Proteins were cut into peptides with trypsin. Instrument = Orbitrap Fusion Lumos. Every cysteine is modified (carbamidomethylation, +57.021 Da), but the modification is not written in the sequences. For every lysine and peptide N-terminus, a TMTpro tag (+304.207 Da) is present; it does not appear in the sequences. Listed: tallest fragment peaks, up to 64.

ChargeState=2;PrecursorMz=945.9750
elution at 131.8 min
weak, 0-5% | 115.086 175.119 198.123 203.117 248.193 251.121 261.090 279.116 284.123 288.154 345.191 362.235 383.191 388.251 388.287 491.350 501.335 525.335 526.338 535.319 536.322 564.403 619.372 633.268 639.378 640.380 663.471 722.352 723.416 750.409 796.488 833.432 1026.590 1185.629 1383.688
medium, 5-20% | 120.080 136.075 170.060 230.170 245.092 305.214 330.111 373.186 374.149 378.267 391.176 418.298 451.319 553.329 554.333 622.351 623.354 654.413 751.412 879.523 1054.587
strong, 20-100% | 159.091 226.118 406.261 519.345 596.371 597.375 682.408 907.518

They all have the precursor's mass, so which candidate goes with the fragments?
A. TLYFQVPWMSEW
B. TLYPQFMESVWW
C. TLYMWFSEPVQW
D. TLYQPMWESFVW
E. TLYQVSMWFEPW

Option B.

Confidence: 99%
Peak identities: 120.080 imm. F, 136.075 imm. Y, 159.091 imm. W, 198.123 PQ-CO internal, 226.118 PQ internal, 251.121 FM-CO internal, 261.090 ME internal, 279.116 FM internal, 305.214 intact tag, 373.186 PQF internal, 378.267 a1, 391.176 y2, 406.261 b1, 491.350 a2, 501.335 b2-H2O, 519.345 b2, 633.268 PQFME internal, 654.413 a3, 682.408 b3, 879.523 a5, 907.518 b5, 1026.590 a6, 1054.587 b6, 1185.629 b7, 1383.688 b9-H2O